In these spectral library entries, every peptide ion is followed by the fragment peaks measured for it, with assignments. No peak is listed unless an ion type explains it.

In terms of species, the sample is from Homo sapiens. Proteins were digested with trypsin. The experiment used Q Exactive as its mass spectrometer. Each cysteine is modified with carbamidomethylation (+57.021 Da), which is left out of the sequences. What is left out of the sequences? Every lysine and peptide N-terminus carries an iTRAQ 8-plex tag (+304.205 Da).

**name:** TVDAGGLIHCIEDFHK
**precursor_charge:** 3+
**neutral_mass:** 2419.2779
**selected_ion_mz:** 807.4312
peak_mz,Height,ion
110.072,1.000,imm H
918.518,0.376,b(7)
451.315,0.369,y(1)
805.433,0.310,b(6)
1031.602,0.273,b(8)
620.352,0.237,b(3)
588.376,0.141,y(2)
735.443,0.130,y(3)
584.834,0.109,b(9) 2+
406.256,0.105,b(1)
979.510,0.098,y(5)
890.527,0.095,a(7)
1252.632,0.092,y(7)
298.097,0.091,internal-HC
1092.596,0.078,y(6)
695.342,0.076,y(8) 2+
505.329,0.072,b(2)
691.391,0.062,b(4)
850.474,0.058,y(4)
1389.701,0.049,y(8)
748.411,0.047,b(5)
251.150,0.044,internal-IH
664.849,0.044,b(10) 2+
411.179,0.041,internal-IHC
843.428,0.040,b(13) 2+
285.134,0.036,internal-FH
ID confidence: very high, 99%

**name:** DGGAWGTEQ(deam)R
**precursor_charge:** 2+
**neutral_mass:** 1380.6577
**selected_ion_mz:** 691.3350
peak_mz,Height,ion
420.236,1.000,b(1)
175.119,0.994,y(1)
962.431,0.785,y(9)
304.161,0.576,y(2)
534.279,0.381,b(3)
158.092,0.279,y(1)-NH3
605.316,0.252,b(4)
159.091,0.229,imm W
305.209,0.172,tag ion
591.275,0.157,y(5)
112.087,0.151,imm R-NH3
848.411,0.126,b(6)
287.135,0.114,y(2)-NH3
777.354,0.113,y(6)
791.396,0.103,b(5)
102.055,0.094,imm E
ID confidence: very high, 99%

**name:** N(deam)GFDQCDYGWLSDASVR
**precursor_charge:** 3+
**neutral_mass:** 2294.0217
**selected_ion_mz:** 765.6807
peak_mz,Height,ion
159.092,1.000,imm W
136.076,0.883,imm Y
634.315,0.647,y(6)
432.257,0.594,y(4)
747.400,0.542,y(7)
175.119,0.494,y(1)
420.236,0.468,b(1)
990.501,0.308,y(9)
739.353,0.241,b(4)
343.209,0.218,y(3)-H2O
624.327,0.193,b(3)
1142.473,0.180,b(7)
477.257,0.179,b(2)
867.409,0.168,b(5)
133.043,0.151,imm C(cam)
547.284,0.149,y(5)
933.478,0.142,y(8)
276.065,0.112,internal-CD
101.071,0.109,imm Q
158.093,0.105,y(1)-NH3
244.109,0.093,internal-GW
361.219,0.084,y(3)
257.161,0.073,y(2)-NH3
1153.563,0.073,y(10)
ID confidence: very high, 99%

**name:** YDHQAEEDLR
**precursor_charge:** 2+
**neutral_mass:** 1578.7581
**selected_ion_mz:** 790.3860
peak_mz,Height,ion
288.203,1.000,y(2)
175.119,0.616,y(1)
110.071,0.539,imm H
583.298,0.323,b(2)
997.471,0.323,y(8)
468.272,0.169,b(1)
158.092,0.130,y(1)-NH3
1275.544,0.080,b(8)-NH3
732.348,0.073,y(6)
1112.495,0.050,y(9)
720.367,0.049,b(3)
702.344,0.048,b(3)-H2O
101.072,0.046,imm Q
112.087,0.038,imm R-NH3
102.055,0.036,imm E
532.276,0.034,y(4)
ID confidence: very high, 99%